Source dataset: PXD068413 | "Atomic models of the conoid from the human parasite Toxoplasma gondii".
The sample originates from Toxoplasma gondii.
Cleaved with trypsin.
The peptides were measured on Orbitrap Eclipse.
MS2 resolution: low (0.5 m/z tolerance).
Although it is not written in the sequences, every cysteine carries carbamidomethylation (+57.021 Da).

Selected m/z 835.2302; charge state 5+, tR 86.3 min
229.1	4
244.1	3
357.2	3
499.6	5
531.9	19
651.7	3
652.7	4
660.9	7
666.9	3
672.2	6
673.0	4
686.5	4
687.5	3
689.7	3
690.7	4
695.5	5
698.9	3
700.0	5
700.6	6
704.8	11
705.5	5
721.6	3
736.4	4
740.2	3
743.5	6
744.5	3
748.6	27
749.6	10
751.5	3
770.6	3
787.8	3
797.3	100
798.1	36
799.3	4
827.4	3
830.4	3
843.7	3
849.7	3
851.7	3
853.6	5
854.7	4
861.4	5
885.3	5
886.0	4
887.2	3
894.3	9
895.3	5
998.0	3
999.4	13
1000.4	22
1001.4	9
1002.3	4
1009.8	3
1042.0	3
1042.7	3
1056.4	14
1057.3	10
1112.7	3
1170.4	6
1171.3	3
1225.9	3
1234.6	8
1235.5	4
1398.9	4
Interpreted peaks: 229.1 b2; 686.5 y5; 704.8 b18+++; 743.5 y6; 744.5 y6 13C; 748.6 y14++; 797.3 y15++; 894.3 b15++; 999.4 b17++; 1000.4 y9; 1001.4 y9 13C; 1056.4 b18++; 1112.7 b19++; 1170.4 b20++; 1234.6 b21++
Leading candidate: DLIKDQYESIHPVM(ox)TPNILDQIPPPSTLSAVGPNHYR [fairly confident]
Calculated mass: 4171.1048 Da
Precursor mass error: +2.3 ppm
Intensity explained: 49%
Bond coverage: 12 of 36
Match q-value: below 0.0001
Protein: DHHC zinc finger domain-containing protein (TGME49_293730, A0A125YY95)
Position in protein: 462-498
Protein's organism: Toxoplasma gondii
Residues the ladder does not order: D1-L2, I3-T15, P16-N17, P24-L28, S29-V31, P33-R37